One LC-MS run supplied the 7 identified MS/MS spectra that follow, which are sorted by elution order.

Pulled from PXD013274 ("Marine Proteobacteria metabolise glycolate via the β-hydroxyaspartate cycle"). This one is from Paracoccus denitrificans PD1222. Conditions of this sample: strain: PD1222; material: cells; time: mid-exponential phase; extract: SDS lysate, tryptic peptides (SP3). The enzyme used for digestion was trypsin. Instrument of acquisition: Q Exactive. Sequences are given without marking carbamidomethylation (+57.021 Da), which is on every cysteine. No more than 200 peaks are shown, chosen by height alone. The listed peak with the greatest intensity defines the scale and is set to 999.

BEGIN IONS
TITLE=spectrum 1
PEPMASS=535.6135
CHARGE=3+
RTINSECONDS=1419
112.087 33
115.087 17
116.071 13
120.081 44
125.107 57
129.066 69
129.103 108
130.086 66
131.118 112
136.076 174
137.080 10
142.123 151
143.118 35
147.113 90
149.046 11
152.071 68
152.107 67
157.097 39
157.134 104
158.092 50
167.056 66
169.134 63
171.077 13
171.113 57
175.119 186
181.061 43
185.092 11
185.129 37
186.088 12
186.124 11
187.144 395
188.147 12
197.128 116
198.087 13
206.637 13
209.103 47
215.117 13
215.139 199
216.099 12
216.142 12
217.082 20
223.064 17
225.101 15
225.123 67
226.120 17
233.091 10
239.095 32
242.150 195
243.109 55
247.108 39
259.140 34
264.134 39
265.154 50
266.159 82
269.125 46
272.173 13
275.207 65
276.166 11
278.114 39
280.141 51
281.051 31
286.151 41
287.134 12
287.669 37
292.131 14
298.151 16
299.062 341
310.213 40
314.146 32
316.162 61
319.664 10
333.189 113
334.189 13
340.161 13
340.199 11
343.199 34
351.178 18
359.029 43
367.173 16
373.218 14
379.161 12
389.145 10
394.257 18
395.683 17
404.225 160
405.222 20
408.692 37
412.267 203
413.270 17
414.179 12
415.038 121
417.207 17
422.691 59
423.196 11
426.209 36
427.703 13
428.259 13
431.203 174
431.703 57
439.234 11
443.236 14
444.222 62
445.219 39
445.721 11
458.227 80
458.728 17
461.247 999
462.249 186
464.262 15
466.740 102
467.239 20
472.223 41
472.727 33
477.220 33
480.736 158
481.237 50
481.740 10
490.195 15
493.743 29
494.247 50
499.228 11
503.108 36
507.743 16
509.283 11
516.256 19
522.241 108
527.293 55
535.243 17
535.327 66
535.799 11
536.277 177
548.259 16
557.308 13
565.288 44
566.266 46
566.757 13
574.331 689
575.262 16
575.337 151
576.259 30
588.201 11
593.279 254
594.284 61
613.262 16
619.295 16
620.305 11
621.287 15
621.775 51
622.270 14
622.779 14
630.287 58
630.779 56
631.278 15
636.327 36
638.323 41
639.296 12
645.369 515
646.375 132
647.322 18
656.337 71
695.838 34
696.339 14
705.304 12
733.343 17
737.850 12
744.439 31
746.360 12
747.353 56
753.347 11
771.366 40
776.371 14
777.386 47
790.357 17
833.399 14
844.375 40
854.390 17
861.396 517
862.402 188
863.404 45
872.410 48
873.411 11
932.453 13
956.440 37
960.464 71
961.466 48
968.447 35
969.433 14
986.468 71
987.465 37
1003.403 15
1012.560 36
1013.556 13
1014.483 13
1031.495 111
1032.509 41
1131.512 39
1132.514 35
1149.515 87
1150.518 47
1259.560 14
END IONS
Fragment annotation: 112.087 is imm. R-NH3 | 129.066 is b2 | 143.118 is VA-CO internal | 157.134 is AL-CO internal | 158.092 is y1-NH3 | 171.113 is VA internal | 175.119 is y1 | 185.129 is AL internal | 186.088 is NA internal | 209.103 is AH internal | 215.117 is a3 | 225.101 is b3-H2O | 226.120 is APG internal | 242.150 is ALG internal | 243.109 is b3 | 259.140 is y2-NH3 | 269.125 is PGN internal | 276.166 is y2 | 280.141 is AAH internal | 286.151 is a4 | 287.134 is GAGT internal | 287.669 is y6++ | 314.146 is b4 | 316.162 is y3-NH3 | 333.189 is y3 | 334.189 is y3 13C | 340.161 is APGN internal | 351.178 is AAHA internal | 367.173 is b5-H2O | 404.225 is y4 | 422.691 is b10-NH3++ | 423.196 is b10-NH3++ 13C | 431.203 is b10++ | 431.703 is b10++ 13C | 439.234 is PGNVA internal | 443.236 is y5-H2O | 444.222 is y5-NH3 | 461.247 is y5 | 462.249 is y5 13C | 472.223 is b11-NH3++ | 472.727 is b11-NH3++ 13C | 480.736 is b11++ | 481.237 is b11++ 13C | 481.740 is b11++ 13C2 | 494.247 is a6 | 507.743 is b12-NH3++ | 516.256 is b12++ | 522.241 is b6 | 557.308 is y6-NH3 | 565.288 is a7 | 574.331 is y6 | 575.337 is y6 13C | 576.259 is b7-NH3 | 593.279 is b7 | 594.284 is b7 13C | 645.369 is y7 | 646.375 is y7 13C | 656.337 is b16-H2O++ | 744.439 is y8 | 747.353 is b9 | 833.399 is a10 | 844.375 is b10-NH3 | 861.396 is b10 | 862.402 is b10 13C | 863.404 is b10 13C2 | 960.464 is b11 | 961.466 is b11 13C | 1012.560 is y11 | 1013.556 is y11 13C | 1014.483 is b12-NH3 | 1031.495 is b12
Top candidate: AGNAAHAPGNVALGAGTR
Estimated confidence: 99%
Molecular formula: C66H109N25O22 | Explained intensity: 55% | Bonds covered: 14 of 17 | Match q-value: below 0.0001

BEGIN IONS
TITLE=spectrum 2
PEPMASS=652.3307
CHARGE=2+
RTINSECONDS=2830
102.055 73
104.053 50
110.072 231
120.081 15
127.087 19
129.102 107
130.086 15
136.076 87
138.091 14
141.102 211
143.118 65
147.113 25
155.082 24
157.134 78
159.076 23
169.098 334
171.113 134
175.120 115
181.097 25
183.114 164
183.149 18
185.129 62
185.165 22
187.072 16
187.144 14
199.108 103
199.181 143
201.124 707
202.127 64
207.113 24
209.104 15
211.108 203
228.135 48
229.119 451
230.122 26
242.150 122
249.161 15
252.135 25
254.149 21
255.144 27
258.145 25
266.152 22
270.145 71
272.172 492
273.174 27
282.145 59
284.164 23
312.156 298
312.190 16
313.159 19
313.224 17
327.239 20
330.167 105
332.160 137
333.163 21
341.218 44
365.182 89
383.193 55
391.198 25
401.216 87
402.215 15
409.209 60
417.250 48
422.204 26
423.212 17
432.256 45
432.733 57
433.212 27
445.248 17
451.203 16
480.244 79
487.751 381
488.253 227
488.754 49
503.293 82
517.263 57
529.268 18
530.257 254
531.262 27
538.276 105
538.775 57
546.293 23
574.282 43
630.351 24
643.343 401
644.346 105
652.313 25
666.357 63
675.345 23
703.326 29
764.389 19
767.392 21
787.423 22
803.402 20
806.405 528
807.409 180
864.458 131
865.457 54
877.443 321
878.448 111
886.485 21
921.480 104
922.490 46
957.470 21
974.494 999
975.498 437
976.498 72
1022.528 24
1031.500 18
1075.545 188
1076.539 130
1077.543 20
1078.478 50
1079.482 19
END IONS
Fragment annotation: 102.055 is a1 | 136.076 is imm. Y | 141.102 is PA-CO internal | 169.098 is PA internal | 171.113 is TP-CO internal | 175.120 is y1 | 181.097 is TP-H2O internal | 199.108 is TP internal | 201.124 is a2 | 202.127 is a2 13C | 211.108 is b2-H2O | 229.119 is b2 | 230.122 is b2 13C | 252.135 is TPA-H2O internal | 255.144 is y2-NH3 | 270.145 is TPA internal | 272.172 is y2 | 273.174 is y2 13C | 312.156 is b3-H2O | 313.159 is b3-H2O 13C | 330.167 is b3 | 332.160 is PAY internal | 333.163 is PAY internal 13C | 401.216 is y3 | 402.215 is y3 13C | 409.209 is b4-H2O | 433.212 is TPAY internal | 445.248 is PAYL internal | 480.244 is b5-H2O | 487.751 is y8++ | 488.253 is y8++ 13C | 488.754 is y8++ 13C2 | 529.268 is y9-H2O++ | 530.257 is y4 | 531.262 is y4 13C | 538.276 is y9++ | 538.775 is y9++ 13C | 643.343 is y5 | 644.346 is y5 13C | 703.326 is PAYLEE internal | 806.405 is y6 | 807.409 is y6 13C | 877.443 is y7 | 878.448 is y7 13C | 957.470 is y8-NH3 | 974.494 is y8 | 975.498 is y8 13C | 976.498 is y8 13C2 | 1075.545 is y9 | 1076.539 is y9 13C | 1077.543 is y9 13C2
Top candidate: EVTPAYLEEPR
Estimated confidence: 99%
Molecular formula: C58H90N14O20 | Explained intensity: 75% | Bonds covered: 9 of 10 | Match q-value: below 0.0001

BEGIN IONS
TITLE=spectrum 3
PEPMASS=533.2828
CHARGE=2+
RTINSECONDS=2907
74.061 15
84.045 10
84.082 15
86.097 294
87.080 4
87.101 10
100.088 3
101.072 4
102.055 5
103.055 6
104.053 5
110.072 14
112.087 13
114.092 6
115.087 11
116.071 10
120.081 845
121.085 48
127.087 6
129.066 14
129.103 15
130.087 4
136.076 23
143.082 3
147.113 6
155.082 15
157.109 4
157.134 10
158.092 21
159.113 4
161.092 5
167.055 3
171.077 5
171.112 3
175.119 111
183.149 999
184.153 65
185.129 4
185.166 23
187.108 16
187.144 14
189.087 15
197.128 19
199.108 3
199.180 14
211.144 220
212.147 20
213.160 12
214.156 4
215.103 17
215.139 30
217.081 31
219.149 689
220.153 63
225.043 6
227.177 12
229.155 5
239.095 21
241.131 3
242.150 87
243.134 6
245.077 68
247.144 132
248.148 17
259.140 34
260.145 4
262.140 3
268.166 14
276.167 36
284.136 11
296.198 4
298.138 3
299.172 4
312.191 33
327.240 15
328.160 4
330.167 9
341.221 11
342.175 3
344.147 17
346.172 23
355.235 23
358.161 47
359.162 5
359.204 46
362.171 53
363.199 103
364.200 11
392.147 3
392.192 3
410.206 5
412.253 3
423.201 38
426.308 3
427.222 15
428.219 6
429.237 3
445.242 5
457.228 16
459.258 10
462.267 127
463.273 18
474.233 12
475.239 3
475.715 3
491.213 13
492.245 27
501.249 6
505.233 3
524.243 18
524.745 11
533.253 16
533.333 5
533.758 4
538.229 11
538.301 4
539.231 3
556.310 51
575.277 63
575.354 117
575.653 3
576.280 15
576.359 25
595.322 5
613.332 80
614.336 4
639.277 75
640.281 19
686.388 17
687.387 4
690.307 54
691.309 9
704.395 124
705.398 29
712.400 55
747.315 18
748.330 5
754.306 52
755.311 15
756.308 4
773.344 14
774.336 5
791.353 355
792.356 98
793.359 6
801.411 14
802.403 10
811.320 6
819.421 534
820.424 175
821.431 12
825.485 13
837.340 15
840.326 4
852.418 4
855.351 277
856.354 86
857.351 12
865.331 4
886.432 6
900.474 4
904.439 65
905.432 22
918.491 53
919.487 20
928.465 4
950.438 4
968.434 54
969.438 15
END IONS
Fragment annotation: 74.061 is imm. T | 84.045 is imm. E-H2O | 86.097 is imm. L/I | 87.101 is imm. L/I 13C | 102.055 is imm. E | 112.087 is imm. R-NH3 | 120.081 is imm. F | 121.085 is imm. F 13C | 157.109 is y1-H2O | 158.092 is y1-NH3 | 159.113 is VS-CO internal | 161.092 is ST-CO internal | 171.077 is ST-H2O internal | 175.119 is y1 | 185.166 is LV-CO internal | 187.108 is VS internal | 189.087 is ST internal | 213.160 is LV internal | 215.103 is VD internal | 215.139 is EL-CO internal | 217.081 is DE-CO internal | 219.149 is a2 | 220.153 is a2 13C | 243.134 is EL internal | 245.077 is DE internal | 247.144 is b2 | 248.148 is b2 13C | 259.140 is y2-NH3 | 260.145 is y2-NH3 13C | 276.167 is y2 | 344.147 is VDE internal | 346.172 is y3-NH3 | 358.161 is DEL internal | 359.162 is DEL internal 13C | 362.171 is b3 | 363.199 is y3 | 364.200 is y3 13C | 429.237 is ELVS internal | 445.242 is y4-NH3 | 457.228 is VDEL internal | 462.267 is y4 | 463.273 is y4 13C | 491.213 is b4 | 575.354 is y5 | 576.359 is y5 13C | 686.388 is y6-H2O | 687.387 is y6-H2O 13C | 704.395 is y6 | 705.398 is y6 13C | 801.411 is y7-H2O | 819.421 is y7 | 820.424 is y7 13C | 821.431 is y7 13C2 | 900.474 is y8-H2O | 918.491 is y8 | 919.487 is y8 13C
Top candidate: FVDELVSTR
Estimated confidence: 99%
Molecular formula: C47H76N12O16 | Explained intensity: 53% | Bonds covered: 8 of 8 | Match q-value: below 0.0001
Likely also present: GALLVGPPGTGK (2+), giving 129.066 is b2 | 147.113 is y1 | 242.150 is b3 | 355.235 is b4 | 459.258 is y5 | 556.310 is y6 | 613.332 is y7 | 712.400 is y8 | 825.485 is y9

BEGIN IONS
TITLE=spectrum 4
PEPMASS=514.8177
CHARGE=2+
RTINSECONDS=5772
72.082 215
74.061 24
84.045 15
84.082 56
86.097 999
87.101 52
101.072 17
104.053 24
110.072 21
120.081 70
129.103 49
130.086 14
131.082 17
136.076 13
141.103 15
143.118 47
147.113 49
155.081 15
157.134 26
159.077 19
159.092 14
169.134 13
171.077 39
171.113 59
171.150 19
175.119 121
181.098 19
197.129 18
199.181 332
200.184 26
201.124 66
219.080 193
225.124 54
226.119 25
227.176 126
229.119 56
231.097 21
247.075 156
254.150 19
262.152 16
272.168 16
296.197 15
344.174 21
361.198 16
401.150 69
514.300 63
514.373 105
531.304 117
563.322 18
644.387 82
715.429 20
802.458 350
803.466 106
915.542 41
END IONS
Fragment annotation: 86.097 is imm. L/I | 87.101 is imm. L/I 13C | 131.082 is SA-CO internal | 143.118 is LG-CO internal | 159.077 is SA internal | 159.092 is imm. W | 171.113 is LG internal | 175.119 is y1 | 199.181 is a2 | 200.184 is a2 13C | 201.124 is LS internal | 227.176 is b2 | 296.197 is b3-H2O | 344.174 is y2-NH3 | 361.198 is y2 | 531.304 is y4 | 644.387 is y5 | 715.429 is y6 | 802.458 is y7 | 803.466 is y7 13C | 915.542 is y8
Top candidate: LLSALGLWR
Estimated confidence: 99%
Molecular formula: C49H81N13O11 | Explained intensity: 63% | Bonds covered: 7 of 8 | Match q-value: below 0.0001

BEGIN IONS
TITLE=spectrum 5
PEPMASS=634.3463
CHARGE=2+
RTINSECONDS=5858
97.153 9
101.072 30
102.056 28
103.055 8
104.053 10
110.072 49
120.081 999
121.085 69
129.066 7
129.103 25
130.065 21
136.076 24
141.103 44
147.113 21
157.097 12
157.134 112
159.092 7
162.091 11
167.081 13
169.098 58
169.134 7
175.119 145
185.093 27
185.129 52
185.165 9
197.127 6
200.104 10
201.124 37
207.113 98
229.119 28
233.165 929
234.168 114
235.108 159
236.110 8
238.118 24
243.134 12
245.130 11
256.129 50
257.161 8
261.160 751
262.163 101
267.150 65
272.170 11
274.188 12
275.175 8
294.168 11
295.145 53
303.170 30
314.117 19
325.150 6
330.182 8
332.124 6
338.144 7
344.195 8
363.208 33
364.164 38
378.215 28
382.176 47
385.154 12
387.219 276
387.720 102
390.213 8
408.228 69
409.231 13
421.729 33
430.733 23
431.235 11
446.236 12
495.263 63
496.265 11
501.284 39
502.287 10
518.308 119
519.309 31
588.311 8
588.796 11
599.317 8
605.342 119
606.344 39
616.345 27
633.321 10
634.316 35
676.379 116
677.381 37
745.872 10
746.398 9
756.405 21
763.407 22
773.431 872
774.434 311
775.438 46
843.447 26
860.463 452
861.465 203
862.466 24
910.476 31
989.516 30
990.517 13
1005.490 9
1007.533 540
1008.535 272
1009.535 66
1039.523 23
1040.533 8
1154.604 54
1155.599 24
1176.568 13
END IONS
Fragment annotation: 120.081 is imm. F | 121.085 is imm. F 13C | 141.103 is PA-CO internal | 157.097 is SP-CO internal | 167.081 is SP-H2O internal | 169.098 is PA internal | 175.119 is y1 | 185.093 is SP internal | 207.113 is FS-CO internal | 233.165 is a2 | 234.168 is a2 13C | 235.108 is FS internal | 236.110 is FS internal 13C | 238.118 is SPA-H2O internal | 245.130 is PF internal | 256.129 is SPA internal | 257.161 is y2-NH3 | 261.160 is b2 | 262.163 is b2 13C | 267.150 is FF-CO internal | 274.188 is y2 | 294.168 is y5-H2O++ | 295.145 is FF internal | 330.182 is y6-NH3++ | 344.195 is PFV internal | 364.164 is FFS-H2O internal | 378.215 is y7-H2O++ | 382.176 is FFS internal | 387.219 is y7++ | 387.720 is y7++ 13C | 408.228 is b3 | 409.231 is b3 13C | 421.729 is y8-H2O++ | 430.733 is y8++ | 431.235 is y8++ 13C | 495.263 is b4 | 496.265 is b4 13C | 501.284 is y4-NH3 | 502.287 is y4-NH3 13C | 518.308 is y4 | 519.309 is y4 13C | 588.311 is y5-NH3 | 599.317 is PASPFV internal | 605.342 is y5 | 606.344 is y5 13C | 676.379 is y6 | 677.381 is y6 13C | 756.405 is y7-NH3 | 773.431 is y7 | 774.434 is y7 13C | 775.438 is y7 13C2 | 860.463 is y8 | 861.465 is y8 13C | 862.466 is y8 13C2 | 989.516 is y9-H2O | 990.517 is y9-H2O 13C | 1007.533 is y9 | 1008.535 is y9 13C | 1009.535 is y9 13C2 | 1154.604 is y10 | 1155.599 is y10 13C
Top candidate: LFFSPASPFVR
Estimated confidence: 99%
Molecular formula: C63H90N14O14 | Explained intensity: 90% | Bonds covered: 9 of 10 | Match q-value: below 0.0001

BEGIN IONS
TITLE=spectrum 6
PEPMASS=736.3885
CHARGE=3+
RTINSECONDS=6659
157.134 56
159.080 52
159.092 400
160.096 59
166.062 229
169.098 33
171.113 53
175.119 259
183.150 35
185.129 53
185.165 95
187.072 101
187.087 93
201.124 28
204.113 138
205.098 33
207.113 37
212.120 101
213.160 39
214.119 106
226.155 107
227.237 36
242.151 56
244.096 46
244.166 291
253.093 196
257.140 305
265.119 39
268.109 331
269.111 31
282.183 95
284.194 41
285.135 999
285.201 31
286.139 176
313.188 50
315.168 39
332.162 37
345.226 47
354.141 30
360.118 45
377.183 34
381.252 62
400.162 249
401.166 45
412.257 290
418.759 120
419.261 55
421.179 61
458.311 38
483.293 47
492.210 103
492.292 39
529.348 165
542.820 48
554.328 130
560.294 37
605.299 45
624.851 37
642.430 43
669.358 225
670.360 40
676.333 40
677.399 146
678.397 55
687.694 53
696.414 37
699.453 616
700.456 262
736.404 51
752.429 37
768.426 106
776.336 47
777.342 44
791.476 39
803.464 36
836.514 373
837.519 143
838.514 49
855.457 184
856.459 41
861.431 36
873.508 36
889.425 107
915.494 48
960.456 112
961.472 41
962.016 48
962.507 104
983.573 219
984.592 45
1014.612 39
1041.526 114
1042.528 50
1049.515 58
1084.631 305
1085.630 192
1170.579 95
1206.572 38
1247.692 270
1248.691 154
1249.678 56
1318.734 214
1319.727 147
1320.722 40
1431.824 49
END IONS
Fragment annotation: 157.134 is AL-CO internal | 171.113 is GI internal | 175.119 is y1 | 185.129 is AL internal | 205.098 is FG internal | 242.151 is GAL internal | 253.093 is HD internal | 257.140 is a2 | 265.119 is YT internal | 285.135 is b2 | 286.139 is b2 13C | 313.188 is GALA internal | 345.226 is y3 | 354.141 is HDT internal | 377.183 is TFGA internal | 400.162 is b3 | 401.166 is b3 13C | 418.759 is y8++ | 419.261 is y8++ 13C | 458.311 is y4 | 492.292 is y9++ | 529.348 is y5 | 542.820 is y10++ | 642.430 is y6 | 699.453 is y7 | 700.456 is y7 13C | 776.336 is b7 | 777.342 is b7 13C | 836.514 is y8 | 837.519 is y8 13C | 861.431 is a8 | 889.425 is b8 | 960.456 is b9 | 962.016 is y18++ | 983.573 is y9 | 1084.631 is y10 | 1085.630 is y10 13C | 1206.572 is b11-H2O | 1247.692 is y11 | 1248.691 is y11 13C | 1318.734 is y12 | 1319.727 is y12 13C | 1320.722 is y12 13C2 | 1431.824 is y13
Top candidate: FHDTFGALAYTFHGIAIGLR
Estimated confidence: 99%
Molecular formula: C105H151N27O26 | Explained intensity: 55% | Bonds covered: 14 of 19 | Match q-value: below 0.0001

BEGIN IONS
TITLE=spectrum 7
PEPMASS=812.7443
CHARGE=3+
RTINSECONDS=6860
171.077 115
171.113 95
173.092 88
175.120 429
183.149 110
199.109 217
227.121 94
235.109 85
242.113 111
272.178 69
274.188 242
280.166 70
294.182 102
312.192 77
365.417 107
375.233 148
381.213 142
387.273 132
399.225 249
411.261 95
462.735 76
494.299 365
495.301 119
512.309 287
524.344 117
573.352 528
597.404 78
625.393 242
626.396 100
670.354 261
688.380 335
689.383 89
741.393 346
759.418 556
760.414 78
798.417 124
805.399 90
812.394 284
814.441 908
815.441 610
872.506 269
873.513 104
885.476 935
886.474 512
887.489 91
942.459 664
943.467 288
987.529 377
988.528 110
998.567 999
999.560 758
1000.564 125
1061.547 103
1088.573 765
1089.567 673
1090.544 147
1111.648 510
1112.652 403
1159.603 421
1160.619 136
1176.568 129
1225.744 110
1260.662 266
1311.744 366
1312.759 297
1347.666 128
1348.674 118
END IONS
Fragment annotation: 173.092 is TA internal | 175.120 is y1 | 235.109 is FS internal | 274.188 is y2 | 387.273 is y3 | 462.735 is b10-H2O++ | 573.352 is y4 | 670.354 is b6 | 688.380 is y5 | 689.383 is y5 13C | 741.393 is b7 | 759.418 is y6 | 798.417 is b8 | 872.506 is y7 | 873.513 is y7 13C | 942.459 is b10 | 943.467 is b10 13C | 987.529 is y8 | 988.528 is y8 13C | 1088.573 is y9 | 1089.567 is y9 13C | 1159.603 is y10 | 1176.568 is b12 | 1260.662 is y11
Top candidate: ERLEAAAGSGFSTATDLADWLVR
Estimated confidence: 99%
Molecular formula: C106H166N30O36 | Explained intensity: 40% | Bonds covered: 15 of 22 | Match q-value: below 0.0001
Likely also present: TPLSLILAPNIDLSR (2+), giving 199.109 is b2 | 312.192 is b3 | 399.225 is b4 | 512.309 is b5 | 625.393 is b6 | 814.441 is y7 | 885.476 is y8 | 998.567 is y9 | 1111.648 is y10